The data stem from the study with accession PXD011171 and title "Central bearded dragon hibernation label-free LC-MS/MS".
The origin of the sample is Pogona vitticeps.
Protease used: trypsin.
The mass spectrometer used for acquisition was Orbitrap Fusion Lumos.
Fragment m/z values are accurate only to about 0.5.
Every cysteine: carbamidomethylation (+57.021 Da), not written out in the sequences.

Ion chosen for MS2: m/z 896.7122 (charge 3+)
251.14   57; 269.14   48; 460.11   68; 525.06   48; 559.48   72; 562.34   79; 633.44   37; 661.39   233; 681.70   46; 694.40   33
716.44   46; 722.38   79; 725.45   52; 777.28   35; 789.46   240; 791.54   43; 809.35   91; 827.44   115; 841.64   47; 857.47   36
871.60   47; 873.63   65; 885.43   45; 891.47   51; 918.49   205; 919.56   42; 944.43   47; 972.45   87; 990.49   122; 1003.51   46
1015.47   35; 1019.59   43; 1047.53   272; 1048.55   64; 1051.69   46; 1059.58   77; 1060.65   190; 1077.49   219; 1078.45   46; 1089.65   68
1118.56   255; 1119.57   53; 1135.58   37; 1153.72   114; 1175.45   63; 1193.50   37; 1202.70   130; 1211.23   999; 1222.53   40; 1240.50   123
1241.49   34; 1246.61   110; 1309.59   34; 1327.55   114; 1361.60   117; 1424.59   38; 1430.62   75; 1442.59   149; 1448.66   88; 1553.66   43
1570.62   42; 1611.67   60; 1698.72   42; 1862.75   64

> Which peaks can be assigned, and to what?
{"251.14": "y2-H2O", "562.34": "b4", "633.44": "a5", "661.39": "b5", "789.46": "b6", "809.35": "y7-H2O", "827.44": "y7", "918.49": "b7", "919.56": "b7 M+1", "972.45": "y8-H2O", "990.49": "y8", "1019.59": "a8", "1047.53": "b8", "1048.55": "b8 M+1", "1077.49": "y9", "1078.45": "y9 M+1", "1118.56": "b9", "1119.57": "b9 M+1", "1222.53": "y10-H2O", "1240.50": "y10", "1241.49": "y10 M+1", "1246.61": "b10", "1309.59": "y11-H2O", "1327.55": "y11", "1361.60": "b11", "1424.59": "y12-H2O", "1430.62": "b12-H2O", "1442.59": "y12", "1448.66": "b12", "1553.66": "y13-NH3", "1570.62": "y13", "1611.67": "b13", "1698.72": "b14"}

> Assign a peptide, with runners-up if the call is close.
1) REEFVQEEAQDSYSYKEGEDYS 0.99

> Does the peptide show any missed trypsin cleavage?
Total missed: 2 (after R1 and K16).

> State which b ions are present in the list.
b4, b5, b6, b7, b8, b9, b10, b11, b12, b13 and b14.

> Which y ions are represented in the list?
y7, y8, y9, y10, y11, y12 and y13.

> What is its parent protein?
Vesicular glutamate transporter 2 (SLC17A6, A0A6J0USS8), residues 561 to 582.